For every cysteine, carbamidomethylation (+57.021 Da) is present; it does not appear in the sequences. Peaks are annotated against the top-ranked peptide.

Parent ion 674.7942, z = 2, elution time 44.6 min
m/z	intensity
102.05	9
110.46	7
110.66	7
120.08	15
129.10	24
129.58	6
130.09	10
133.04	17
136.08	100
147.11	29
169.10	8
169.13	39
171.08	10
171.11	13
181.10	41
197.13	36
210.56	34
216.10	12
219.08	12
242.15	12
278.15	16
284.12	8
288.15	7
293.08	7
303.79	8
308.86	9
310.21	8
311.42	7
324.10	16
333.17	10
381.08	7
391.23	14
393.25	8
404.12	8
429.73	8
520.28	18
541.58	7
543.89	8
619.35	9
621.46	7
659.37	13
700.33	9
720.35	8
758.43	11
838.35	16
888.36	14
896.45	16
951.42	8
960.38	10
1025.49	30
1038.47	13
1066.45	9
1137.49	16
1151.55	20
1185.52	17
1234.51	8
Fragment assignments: no assignments
Top hit: not identified

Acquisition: Species: Actinia fragacea. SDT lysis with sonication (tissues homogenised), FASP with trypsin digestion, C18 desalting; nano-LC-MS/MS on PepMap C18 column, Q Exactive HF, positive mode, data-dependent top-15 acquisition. Protein cleavage by trypsin. Tandem mass spectra were obtained on Q Exactive HF by means of HCD fragmentation.